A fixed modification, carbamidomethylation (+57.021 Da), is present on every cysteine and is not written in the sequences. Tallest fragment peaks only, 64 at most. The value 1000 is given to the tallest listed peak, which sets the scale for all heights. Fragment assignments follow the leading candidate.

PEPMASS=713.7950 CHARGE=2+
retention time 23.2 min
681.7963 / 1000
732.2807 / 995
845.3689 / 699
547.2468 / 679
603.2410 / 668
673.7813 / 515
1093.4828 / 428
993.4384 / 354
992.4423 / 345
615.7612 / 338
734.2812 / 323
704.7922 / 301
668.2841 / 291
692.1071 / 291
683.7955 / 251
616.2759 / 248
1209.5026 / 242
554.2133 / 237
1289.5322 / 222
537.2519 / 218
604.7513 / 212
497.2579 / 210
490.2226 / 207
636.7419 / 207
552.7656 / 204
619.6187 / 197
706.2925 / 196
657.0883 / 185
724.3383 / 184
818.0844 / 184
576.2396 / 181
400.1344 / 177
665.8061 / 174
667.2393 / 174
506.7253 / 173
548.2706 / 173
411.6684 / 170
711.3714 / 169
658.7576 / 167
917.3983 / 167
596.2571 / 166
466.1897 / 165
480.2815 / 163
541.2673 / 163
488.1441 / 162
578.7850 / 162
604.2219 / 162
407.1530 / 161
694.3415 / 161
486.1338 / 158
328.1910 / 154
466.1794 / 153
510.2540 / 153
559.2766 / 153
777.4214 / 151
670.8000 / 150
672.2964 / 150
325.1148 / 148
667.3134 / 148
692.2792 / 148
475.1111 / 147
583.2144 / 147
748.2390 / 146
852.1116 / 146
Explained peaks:
681.7963  parent-CH4SO 2+
732.2807  y5
845.3689  y6
547.2468  y8 2+
603.2410  y4
1093.4828  y8
993.4384  y7 isotope
992.4423  y7
704.7922  parent-H2O 2+
604.7513  y9 2+
596.2571  y9-NH3 2+
466.1897  y3
Matches:
* M[Oxidation]ADTFLEHMCR	99%
Monoisotopic mass: 1425.5839 Da
Error: -5.9 ppm
Share of listed intensity explained: 37%
Bonds covered: 7 of 10
Residues whose order the peaks leave open: M1-A2, M9-R11

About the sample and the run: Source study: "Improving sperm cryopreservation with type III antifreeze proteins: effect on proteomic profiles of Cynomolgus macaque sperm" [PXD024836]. Conditions of this sample: organism: Macaca fascicularis; material: sperm. Peptides were generated by digestion with trypsin. The data come from timsTOF Pro.